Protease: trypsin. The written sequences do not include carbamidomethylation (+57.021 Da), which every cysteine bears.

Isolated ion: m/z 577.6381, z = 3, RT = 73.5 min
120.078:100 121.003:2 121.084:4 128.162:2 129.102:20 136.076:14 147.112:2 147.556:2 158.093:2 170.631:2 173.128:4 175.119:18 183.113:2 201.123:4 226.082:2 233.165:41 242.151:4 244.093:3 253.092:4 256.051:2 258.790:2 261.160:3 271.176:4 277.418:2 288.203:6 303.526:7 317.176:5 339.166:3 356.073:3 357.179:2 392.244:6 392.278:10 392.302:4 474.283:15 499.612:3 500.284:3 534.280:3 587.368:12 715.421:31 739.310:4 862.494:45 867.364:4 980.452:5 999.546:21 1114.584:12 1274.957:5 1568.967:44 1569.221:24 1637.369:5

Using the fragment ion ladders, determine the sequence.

Taking the precursor at m/z 577.6381 with its charge of 3+, we get a neutral mass of 1729.892 Da.

Starting from water plus a proton (19.018), the y series reads from the C-terminus:
y1 175.119: +156.101 = R
y2 288.203: +113.084 = L/I
y3 474.283: +186.080 = W
y4 587.368: +113.085 = L/I
y5 715.421: +128.053 = Q
y6 862.494: +147.073 = F
y7 999.546: +137.052 = H
y8 1114.584: +115.038 = D
Going from the last y ion to the whole peptide (MH+): 616.32 = an open gap

The steps fix [gap 616.32]DHFQLWLR, where a mass stands for residues that they leave open. Read L as L or I.

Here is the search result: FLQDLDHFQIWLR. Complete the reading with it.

616.32 Da is FLQDL, whose residues add up to 616.322.
The peptide's calculated mass is 1729.894 Da.

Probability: 0.99
Assigned peaks:
y(1): 175.119
y(2): 288.203
y(3): 474.283
y(4): 587.368
y(5): 715.421
y(6): 862.494
y(7): 999.546
y(7)++: 500.284
y(8): 1114.584
b(2): 261.160
y(1)-NH3: 158.093
y(2)-NH3: 271.176
a(2): 233.165
internal LQ: 242.151
internal QD: 244.093
internal DH: 253.092
internal LQD: 357.179